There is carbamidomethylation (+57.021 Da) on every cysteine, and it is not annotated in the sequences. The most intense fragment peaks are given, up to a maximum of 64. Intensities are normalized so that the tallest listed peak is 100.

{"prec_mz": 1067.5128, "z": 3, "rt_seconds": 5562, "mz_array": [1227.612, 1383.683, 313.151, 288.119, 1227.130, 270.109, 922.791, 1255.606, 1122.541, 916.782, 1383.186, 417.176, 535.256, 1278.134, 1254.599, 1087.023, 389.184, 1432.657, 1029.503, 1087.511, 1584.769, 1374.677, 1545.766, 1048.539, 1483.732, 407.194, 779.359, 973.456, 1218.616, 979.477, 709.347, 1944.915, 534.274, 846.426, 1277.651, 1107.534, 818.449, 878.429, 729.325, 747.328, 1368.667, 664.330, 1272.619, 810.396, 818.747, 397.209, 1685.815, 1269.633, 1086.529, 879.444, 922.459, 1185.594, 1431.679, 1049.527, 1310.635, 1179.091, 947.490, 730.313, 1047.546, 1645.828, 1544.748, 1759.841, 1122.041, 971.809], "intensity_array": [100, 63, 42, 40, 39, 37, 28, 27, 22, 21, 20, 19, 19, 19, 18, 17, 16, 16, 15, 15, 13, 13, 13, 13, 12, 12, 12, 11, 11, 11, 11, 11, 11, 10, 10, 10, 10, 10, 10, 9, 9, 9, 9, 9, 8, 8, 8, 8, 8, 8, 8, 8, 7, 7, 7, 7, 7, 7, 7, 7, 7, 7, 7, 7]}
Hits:
1. AESFPNTPLADLGQDVICSHTEGLICLN(deam)K (99%)
Modified residues: deamidation on N28
Theoretical neutral mass: 3199.5166 Da
Precursor error: +0.0 ppm
Intensity explained: 59%
Bonds covered: 18 of 28
Source protein: Mucin-5AC (MUC5AC, P98088)
Species: Homo sapiens
Identified fragments:
1227.612,y22++
1383.683,y25++
313.151,internal PNT
288.119,b3
270.109,b3-H2O
1255.606,y11-NH3
1122.541,y20++
417.176,b4-H2O
535.256,y4
1278.134,y23++
1087.023,y19++
1432.657,y12
1029.503,y18++
1374.677,y25-H2O++
1545.766,y13
1048.539,y9
1218.616,y22-H2O++
1944.915,y17
818.449,y7
729.325,b7-H2O
747.328,b7
1272.619,y11
397.209,internal PLAD
1269.633,y23-NH3++
1185.594,y10
1179.091,y21++
947.490,y8
730.313,b7-NH3
1759.841,y15
971.809,y26+++

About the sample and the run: Source organism: Homo sapiens. Experimental condition: material: lung tissue; clinical group: lung adenocarcinoma tumor; method: nanoLC-MS/MS, Q Exactive Plus, data-dependent, label-free. Digestion was done with trypsin. Fragmentation by HCD.